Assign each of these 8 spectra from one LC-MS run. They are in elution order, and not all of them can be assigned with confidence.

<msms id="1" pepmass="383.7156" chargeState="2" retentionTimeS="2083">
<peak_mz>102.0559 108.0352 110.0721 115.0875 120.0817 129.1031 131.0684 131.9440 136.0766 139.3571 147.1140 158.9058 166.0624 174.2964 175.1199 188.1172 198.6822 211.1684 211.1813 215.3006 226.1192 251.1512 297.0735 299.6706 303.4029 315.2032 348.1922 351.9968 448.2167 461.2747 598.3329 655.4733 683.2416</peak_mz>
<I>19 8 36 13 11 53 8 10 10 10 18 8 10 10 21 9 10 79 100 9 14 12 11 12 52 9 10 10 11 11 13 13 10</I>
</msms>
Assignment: APHLSNK
Est. probability: 0.80
Neutral mass: 765.417 Da
Fragment matches: 110.0721: imm(H) | 129.1031: y1-H2O+ | 147.1140: y1+ | 299.6706: y5++ | 348.1922: y3+ | 461.2747: y4+ | 598.3329: y5+

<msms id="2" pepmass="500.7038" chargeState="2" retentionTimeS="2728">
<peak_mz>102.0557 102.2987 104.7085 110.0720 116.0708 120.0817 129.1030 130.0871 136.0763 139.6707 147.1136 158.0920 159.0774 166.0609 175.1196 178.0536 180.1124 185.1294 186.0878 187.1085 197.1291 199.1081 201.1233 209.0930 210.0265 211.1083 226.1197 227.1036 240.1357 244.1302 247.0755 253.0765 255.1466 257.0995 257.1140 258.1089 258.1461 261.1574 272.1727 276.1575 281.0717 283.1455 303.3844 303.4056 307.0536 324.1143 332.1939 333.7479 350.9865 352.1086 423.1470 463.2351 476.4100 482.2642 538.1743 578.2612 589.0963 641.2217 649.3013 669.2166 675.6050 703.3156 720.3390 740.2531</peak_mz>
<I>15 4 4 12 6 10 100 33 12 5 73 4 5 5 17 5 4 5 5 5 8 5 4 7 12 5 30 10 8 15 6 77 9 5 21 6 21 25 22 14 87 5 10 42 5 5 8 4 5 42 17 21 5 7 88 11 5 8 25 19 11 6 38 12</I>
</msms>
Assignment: not identified
Neutral mass: 999.393 Da

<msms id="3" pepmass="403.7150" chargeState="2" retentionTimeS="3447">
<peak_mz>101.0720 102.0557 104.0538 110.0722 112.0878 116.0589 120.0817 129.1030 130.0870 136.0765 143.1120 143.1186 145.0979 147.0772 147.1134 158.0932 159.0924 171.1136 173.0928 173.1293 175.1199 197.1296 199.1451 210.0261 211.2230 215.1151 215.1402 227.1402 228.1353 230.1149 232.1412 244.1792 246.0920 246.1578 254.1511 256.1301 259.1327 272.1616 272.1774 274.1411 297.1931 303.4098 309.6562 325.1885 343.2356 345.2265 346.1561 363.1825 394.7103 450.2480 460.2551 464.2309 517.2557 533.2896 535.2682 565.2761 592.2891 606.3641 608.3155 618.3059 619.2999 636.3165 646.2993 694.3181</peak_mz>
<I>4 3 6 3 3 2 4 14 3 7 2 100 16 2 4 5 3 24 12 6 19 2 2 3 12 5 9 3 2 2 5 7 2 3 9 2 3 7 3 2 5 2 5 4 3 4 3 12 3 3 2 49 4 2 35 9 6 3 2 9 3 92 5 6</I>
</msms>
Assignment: GITATMGR
Est. probability: 0.98
Intensity explained: 75%; Bond coverage: 6 of 7; Neutral mass: 805.415 Da
Fragment matches: 104.0538: imm(M) | 112.0878: imm(R-NH3) | 143.1186: a2+ | 145.0979: int(TA-CO) | 158.0932: y1-NH3+ | 171.1136: b2+ | 173.0928: int(TA) | 175.1199: y1+ | 197.1296: int(IT-H2O) | 215.1151: y2-NH3+ | 215.1402: int(IT) | 232.1412: y2+ | 254.1511: b3-H2O+ | 256.1301: int(TAT-H2O) | 259.1327: y5-H2O++ | 272.1616: b3+ | 274.1411: int(TAT) | 309.6562: y6-H2O++ | 325.1885: b4-H2O+ | 346.1561: y3-NH3+ | 363.1825: y3+ | 394.7103: parent-H2O++ | 464.2309: y4+ | 517.2557: y5-H2O+ | 535.2682: y5+ | 618.3059: y6-H2O+ | 636.3165: y6+

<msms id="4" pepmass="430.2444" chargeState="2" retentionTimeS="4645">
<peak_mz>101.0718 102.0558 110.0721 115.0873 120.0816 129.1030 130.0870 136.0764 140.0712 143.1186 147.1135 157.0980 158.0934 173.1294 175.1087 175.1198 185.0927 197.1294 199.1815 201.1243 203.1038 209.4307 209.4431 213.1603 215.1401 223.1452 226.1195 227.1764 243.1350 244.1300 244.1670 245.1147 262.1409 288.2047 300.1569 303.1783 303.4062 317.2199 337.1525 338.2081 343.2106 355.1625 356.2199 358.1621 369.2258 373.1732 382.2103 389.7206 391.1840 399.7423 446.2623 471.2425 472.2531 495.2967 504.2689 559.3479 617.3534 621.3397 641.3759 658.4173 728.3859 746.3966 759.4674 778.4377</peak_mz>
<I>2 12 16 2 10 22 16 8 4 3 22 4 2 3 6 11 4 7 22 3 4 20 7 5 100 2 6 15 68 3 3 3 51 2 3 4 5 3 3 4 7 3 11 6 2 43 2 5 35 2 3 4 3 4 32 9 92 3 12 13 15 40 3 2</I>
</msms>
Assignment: LELIEDK
Est. probability: 0.98
Intensity explained: 73%; Bond coverage: 6 of 6; Neutral mass: 858.474 Da
Fragment matches: 102.0558: imm(E) | 129.1030: y1-H2O+ | 130.0870: y1-NH3+ | 147.1135: y1+ | 199.1815: int(LI-CO) | 215.1401: a2+ | 227.1764: int(LI) | 243.1350: b2+ | 244.1300: y2-H2O+ | 245.1147: y2-NH3+ | 262.1409: y2+ | 338.2081: b3-H2O+ | 356.2199: b3+ | 358.1621: int(IED) | 373.1732: y3-H2O+ | 391.1840: y3+ | 504.2689: y4+ | 617.3534: y5+ | 728.3859: y6-H2O+ | 746.3966: y6+

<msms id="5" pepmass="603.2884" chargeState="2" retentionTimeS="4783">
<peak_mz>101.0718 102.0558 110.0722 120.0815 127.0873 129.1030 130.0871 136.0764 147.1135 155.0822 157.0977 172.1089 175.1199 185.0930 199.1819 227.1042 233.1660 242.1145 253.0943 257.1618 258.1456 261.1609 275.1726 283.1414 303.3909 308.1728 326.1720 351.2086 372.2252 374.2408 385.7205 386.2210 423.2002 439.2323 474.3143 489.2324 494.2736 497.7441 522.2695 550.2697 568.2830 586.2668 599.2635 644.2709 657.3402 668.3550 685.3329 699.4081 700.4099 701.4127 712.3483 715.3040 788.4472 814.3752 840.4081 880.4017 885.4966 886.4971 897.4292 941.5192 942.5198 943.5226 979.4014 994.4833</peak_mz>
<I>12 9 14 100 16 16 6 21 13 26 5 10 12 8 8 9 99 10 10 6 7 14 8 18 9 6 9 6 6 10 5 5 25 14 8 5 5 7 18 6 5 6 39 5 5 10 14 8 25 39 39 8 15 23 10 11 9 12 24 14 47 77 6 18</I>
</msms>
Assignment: unassigned
Neutral mass: 1204.562 Da

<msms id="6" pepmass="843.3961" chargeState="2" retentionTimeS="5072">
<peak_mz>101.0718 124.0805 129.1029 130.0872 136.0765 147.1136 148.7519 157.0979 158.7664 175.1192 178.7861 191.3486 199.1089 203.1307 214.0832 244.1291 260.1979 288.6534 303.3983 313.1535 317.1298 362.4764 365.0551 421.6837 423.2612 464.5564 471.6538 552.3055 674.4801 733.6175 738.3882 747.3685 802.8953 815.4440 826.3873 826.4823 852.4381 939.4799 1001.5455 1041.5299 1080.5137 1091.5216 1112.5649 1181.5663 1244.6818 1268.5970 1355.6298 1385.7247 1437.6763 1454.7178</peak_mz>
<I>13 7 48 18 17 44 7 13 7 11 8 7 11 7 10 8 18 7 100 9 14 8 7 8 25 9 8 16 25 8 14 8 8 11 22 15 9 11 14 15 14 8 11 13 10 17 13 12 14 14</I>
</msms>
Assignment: no peptide assigned
Neutral mass: 1684.778 Da

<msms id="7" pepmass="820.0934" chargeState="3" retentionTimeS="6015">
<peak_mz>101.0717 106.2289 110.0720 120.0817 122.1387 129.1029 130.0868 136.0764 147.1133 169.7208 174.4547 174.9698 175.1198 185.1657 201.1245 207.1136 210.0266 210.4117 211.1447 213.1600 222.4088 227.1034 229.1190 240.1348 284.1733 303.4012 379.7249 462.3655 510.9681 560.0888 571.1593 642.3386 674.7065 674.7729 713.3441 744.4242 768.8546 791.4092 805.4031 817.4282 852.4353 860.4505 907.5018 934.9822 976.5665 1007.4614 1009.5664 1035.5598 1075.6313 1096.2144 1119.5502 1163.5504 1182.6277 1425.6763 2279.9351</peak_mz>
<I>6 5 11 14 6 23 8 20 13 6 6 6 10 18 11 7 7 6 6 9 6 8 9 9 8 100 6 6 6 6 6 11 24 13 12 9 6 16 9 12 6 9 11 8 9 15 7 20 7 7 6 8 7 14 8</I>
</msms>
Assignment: KNLDHGVLVVGYGVSDYPNFHK
Est. probability: 0.90
Intensity explained: 25%; Bond coverage: 8 of 21; Neutral mass: 2457.258 Da
Fragment matches: 110.0720: imm(H) | 120.0817: imm(F) | 129.1029: y1-H2O+ | 130.0868: y1-NH3+ | 136.0764: imm(Y) | 147.1133: y1+ | 284.1733: y2+ | 642.3386: y5+ | 805.4031: y6+ | 976.5665: b9+ | 1007.4614: y8+ | 1075.6313: b10+ | 1163.5504: y10+

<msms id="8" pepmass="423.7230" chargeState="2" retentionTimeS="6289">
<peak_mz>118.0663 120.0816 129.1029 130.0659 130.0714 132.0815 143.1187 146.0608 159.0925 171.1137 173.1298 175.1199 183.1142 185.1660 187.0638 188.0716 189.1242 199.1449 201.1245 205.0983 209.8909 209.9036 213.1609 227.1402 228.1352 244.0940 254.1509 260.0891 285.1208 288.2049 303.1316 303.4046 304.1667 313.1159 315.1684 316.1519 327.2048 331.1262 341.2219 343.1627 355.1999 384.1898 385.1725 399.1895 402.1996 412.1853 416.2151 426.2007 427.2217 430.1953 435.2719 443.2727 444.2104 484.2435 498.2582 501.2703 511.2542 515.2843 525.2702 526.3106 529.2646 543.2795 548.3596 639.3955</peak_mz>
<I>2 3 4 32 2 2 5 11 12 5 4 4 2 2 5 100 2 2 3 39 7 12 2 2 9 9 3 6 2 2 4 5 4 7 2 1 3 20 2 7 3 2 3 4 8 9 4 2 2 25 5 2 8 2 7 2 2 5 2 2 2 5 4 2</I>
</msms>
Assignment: ISDGAVVW
Est. probability: 0.80
Neutral mass: 845.431 Da
Fragment matches: 159.0925: imm(W) | 173.1298: a2+ | 183.1142: b2-H2O+ | 201.1245: b2+ | 205.0983: y1+ | 304.1667: y2+ | 316.1519: b3+ | 416.2151: a5+ | 426.2007: b5-H2O+ | 444.2104: b5+ | 515.2843: a6+ | 525.2702: b6-H2O+ | 543.2795: b6+

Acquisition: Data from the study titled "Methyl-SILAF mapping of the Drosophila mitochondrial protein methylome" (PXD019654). Material from Drosophila melanogaster was analysed. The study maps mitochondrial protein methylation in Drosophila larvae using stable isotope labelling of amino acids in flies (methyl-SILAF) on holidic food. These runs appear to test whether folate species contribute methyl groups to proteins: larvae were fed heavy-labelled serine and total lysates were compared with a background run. The sample was digested using trypsin. Fragmentation by HCD.